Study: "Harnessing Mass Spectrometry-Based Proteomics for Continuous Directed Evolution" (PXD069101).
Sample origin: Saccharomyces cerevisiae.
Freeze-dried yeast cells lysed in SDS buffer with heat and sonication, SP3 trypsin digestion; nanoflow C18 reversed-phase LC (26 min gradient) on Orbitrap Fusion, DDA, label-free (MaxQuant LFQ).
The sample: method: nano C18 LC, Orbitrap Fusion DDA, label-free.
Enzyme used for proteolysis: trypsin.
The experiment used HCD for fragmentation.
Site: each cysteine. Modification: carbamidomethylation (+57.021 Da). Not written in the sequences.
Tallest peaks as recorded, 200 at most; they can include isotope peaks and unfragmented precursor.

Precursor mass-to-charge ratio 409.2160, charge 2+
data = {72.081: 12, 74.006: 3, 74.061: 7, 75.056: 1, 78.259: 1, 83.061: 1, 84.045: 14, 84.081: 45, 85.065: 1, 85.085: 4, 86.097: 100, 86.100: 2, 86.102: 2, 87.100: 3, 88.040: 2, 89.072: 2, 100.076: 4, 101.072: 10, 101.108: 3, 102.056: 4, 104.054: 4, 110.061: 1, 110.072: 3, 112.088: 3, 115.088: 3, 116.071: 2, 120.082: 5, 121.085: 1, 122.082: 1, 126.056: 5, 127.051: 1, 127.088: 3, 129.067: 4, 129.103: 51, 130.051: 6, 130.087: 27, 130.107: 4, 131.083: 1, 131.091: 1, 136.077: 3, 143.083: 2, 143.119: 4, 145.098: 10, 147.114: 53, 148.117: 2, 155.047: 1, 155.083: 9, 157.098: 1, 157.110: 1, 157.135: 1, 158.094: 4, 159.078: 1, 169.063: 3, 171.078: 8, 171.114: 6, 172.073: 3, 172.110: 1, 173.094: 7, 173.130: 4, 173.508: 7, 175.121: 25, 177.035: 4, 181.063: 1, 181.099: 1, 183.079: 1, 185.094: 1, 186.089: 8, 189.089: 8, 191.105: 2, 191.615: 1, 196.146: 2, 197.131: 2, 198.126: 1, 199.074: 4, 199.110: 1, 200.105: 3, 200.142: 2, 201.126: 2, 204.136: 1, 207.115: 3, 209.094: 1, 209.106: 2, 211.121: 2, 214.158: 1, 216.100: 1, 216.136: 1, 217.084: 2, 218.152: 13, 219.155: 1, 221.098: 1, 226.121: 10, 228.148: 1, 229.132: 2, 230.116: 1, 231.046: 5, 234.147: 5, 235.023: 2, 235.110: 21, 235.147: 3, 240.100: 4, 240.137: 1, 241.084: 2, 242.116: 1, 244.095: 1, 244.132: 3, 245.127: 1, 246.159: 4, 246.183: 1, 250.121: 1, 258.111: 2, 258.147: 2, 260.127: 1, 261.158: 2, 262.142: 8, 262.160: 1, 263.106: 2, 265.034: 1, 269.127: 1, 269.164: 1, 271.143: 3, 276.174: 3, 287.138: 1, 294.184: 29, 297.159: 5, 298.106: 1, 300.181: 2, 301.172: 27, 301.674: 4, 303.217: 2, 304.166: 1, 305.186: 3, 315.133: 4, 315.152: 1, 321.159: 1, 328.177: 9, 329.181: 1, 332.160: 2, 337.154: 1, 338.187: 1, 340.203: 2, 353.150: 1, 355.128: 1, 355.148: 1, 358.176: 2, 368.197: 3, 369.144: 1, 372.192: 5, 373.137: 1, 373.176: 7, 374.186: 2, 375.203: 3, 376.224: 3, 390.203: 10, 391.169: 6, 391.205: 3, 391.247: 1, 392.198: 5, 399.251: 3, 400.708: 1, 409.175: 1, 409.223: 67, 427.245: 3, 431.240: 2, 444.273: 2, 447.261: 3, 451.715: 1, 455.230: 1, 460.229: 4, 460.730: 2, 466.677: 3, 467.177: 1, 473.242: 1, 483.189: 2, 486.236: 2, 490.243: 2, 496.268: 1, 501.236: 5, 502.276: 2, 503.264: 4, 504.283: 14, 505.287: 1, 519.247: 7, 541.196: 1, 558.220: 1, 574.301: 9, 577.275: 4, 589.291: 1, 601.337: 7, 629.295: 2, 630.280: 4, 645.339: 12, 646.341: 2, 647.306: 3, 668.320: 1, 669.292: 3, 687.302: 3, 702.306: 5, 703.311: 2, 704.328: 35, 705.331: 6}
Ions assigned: imm. T (74.06), imm. E-18 (84.05), imm. Q (101.07), imm. E (102.06), imm. R-17 (112.09), a2 (145.10), b2-18 (155.08), y1-18 (157.11), y1-17 (158.09), b2 (173.09), y1 (175.12), a3 (216.14), b3-18 (226.12), b3 (244.13), y2-17 (287.14), b4-18 (297.16), y2 (304.17), y3-17 (358.18), y3 (375.20), y4-17 (486.24), y4 (503.26), y5 (574.30), y6 (645.34), y6 13C (646.34)
Sequence: ATAAQAER
How sure: 70%
Other contenders: none